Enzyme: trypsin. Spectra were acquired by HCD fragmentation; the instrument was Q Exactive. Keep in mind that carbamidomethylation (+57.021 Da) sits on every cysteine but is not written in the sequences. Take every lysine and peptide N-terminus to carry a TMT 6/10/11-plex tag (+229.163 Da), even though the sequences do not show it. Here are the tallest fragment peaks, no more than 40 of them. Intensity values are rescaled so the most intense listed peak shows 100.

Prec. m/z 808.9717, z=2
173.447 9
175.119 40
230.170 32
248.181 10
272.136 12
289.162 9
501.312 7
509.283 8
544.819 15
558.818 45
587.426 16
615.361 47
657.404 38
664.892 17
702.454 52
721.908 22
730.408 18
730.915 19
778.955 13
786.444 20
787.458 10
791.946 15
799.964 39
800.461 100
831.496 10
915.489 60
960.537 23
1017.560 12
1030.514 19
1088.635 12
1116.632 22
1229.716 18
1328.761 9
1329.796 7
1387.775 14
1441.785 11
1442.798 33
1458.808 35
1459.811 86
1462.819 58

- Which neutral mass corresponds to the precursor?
  From (m/z − 1.00728) × 2 we get 1615.929 Da.

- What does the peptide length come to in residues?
  Residues: 10.

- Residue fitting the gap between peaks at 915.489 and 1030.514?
  The separation is 115.025, consistent with asparagine (N) with deamidation at residue mass 115.027.

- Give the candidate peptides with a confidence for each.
  KN(deam)EEGVIVNR 0.99

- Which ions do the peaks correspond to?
  parent-NH3 2+ = 800.461; y8 = 915.489; b2 = 702.454; b7 2+ = 615.361; b6 2+ = 558.818; y1 = 175.119; parent-H2O 2+ = 799.964; y6 = 657.404; intact tag = 230.170; b4 = 960.537; b6 = 1116.632; b9 2+ = 721.908; y7 = 786.444; y9 = 1030.514; b7 = 1229.716; b8 2+ = 664.892; b1 = 587.426; a6 = 1088.635; y2-NH3 = 272.136; b5 = 1017.560; b3 = 831.496; y2 = 289.162; b5 2+ = 509.283; y4 = 501.312

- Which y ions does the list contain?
  y1, y2, y4, y6, y7, y8 and y9.